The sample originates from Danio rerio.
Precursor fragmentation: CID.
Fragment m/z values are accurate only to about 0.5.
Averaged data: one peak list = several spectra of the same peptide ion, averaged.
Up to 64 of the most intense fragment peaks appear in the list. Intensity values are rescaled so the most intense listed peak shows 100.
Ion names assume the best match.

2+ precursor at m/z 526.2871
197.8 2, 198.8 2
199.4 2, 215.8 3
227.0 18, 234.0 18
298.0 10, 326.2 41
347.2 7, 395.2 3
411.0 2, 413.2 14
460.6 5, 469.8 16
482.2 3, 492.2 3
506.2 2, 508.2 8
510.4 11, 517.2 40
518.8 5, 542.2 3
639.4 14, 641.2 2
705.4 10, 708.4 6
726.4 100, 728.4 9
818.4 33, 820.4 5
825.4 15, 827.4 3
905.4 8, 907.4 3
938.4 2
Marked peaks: 726.4 -> y6 | 326.2 -> b3 | 517.2 -> precursor-H2O++ | 818.4 -> b7 | 234.0 -> y2 | 227.0 -> b2 | 469.8 -> y8++ | 825.4 -> y7 | 639.4 -> y5 | 413.2 -> b4 | 510.4 -> y4 | 298.0 -> a3 | 705.4 -> b6 | 905.4 -> b8 | 347.2 -> y3 | 708.4 -> y6-H2O | 542.2 -> b5 | 395.2 -> b4-H2O | 492.2 -> y4-H2O
Likeliest peptide: (ac)-ALVSEYLSK - confident, 99%
Matched intensity: 86%; Order not fixed by the main ion series: none